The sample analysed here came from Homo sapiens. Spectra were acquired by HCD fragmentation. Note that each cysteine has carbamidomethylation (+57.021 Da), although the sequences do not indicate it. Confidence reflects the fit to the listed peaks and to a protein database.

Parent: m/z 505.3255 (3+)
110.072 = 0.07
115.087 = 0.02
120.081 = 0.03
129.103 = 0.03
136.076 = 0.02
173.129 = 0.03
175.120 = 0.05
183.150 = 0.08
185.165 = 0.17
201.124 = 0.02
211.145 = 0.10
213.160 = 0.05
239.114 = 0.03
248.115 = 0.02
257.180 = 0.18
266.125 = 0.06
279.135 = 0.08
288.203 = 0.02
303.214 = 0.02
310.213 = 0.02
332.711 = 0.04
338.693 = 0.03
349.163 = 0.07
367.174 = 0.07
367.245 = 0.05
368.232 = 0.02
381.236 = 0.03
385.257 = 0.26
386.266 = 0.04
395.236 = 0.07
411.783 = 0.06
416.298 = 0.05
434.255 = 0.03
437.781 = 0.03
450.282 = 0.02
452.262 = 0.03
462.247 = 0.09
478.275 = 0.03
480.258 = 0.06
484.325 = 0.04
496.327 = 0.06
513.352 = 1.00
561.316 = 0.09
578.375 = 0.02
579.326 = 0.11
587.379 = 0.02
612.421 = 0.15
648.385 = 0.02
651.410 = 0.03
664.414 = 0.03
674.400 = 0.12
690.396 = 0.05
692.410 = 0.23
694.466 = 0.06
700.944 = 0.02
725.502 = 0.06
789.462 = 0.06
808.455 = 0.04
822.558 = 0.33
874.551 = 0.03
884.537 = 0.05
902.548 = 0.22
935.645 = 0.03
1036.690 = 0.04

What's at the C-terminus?
The residue is lysine (K).

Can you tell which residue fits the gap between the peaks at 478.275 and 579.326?
The spacing comes out at 101.051. That corresponds to threonine (T), residue mass 101.048.

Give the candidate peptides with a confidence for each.
LVGAHTIPLVPLRK
Reliability: 99%

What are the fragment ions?
303.214: y2; 416.298: y3; 513.352: y4; 257.180: y4(2+); 612.421: y5; 725.502: y6; 822.558: y7; 411.783: y7(2+); 935.645: y8; 1036.690: y9; 587.379: y10(2+); 651.410: y12(2+); 700.944: y13(2+); 213.160: b2; 478.275: b5; 579.326: b6; 692.410: b7; 789.462: b8; 395.236: b8(2+); 902.548: b9; 129.103: y1-18; 496.327: y4-17; 578.375: y10-18(2+); 561.316: b6-18; 674.400: b7-18; 884.537: b9-18; 185.165: a2; 450.282: a5; 664.414: a7; 874.551: a9; 183.150: IP-28 internal; 211.145: IP internal; 239.114: HT internal; 266.125: GAH internal; 310.213: PLV internal; 367.174: GAHT internal; 367.245: PLR internal; 110.072: H immonium

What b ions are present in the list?
b2, b5, b6, b7, b8 and b9.

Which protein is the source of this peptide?
Protein FAM43A (FAM43A, Q8N2R8), residues 215 to 228.